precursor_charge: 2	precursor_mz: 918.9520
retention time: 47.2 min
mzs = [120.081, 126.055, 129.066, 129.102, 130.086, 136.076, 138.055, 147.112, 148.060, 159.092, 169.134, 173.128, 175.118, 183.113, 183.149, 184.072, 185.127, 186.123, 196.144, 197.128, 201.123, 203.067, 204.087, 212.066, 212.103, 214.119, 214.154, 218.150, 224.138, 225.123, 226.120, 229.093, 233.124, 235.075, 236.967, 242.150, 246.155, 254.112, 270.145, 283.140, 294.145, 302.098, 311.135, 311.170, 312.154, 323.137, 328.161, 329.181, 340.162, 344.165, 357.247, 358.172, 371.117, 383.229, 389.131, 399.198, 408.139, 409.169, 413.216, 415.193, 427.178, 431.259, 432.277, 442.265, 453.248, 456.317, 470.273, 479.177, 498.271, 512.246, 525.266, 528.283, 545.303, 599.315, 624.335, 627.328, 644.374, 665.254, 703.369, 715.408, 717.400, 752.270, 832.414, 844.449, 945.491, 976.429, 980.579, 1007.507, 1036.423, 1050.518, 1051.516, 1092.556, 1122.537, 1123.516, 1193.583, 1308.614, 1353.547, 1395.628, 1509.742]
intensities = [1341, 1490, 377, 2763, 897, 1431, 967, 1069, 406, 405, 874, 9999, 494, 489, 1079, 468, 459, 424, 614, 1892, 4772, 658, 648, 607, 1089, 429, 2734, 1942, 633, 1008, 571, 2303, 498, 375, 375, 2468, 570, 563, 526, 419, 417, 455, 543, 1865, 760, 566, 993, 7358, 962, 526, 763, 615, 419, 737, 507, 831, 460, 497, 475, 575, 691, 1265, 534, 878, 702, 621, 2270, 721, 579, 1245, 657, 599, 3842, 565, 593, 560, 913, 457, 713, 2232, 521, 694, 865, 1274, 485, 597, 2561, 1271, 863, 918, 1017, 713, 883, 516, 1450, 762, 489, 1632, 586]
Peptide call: SIQLSDADYEAVNNVAK 99%
Theoretical neutral mass: 1835.8901 Da
Cleavages seen: 14 of 16
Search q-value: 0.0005
Order not fixed by the main ion series: S1-I2, N14-V15
Peaks accounted for: y_1-H2O = 129.102; y_1-NH3 = 130.086; immonium Y = 136.076; y_1 = 147.112; a_2 = 173.128; b_2-H2O = 183.113; int. VN-CO = 186.123; b_2 = 201.123; int. SD = 203.067; int. VN = 214.119; int. IQ-CO = 214.154; y_2 = 218.150; int. NN = 229.093; int. IQ = 242.150; int. DAD = 302.098; b_3-H2O = 311.170; b_3-NH3 = 312.154; int. VNN = 328.161; b_3 = 329.181; int. SDAD = 389.131; int. AVNN = 399.198; int. DYE = 408.139; y_4 = 431.259; b_4 = 442.265; int. ADYE = 479.177; y_5-NH3 = 528.283; y_5 = 545.303; y_6 = 644.374; y_7 = 715.408; y_8 = 844.449; b_9-NH3 = 976.429; y_9 = 1007.507; y_10 = 1122.537; y_11 = 1193.583; y_12 = 1308.614; y_13 = 1395.628

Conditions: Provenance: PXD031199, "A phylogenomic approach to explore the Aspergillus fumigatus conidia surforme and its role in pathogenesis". Digestion was done with trypsin. The mass spectrometer used for acquisition was Q Exactive HF.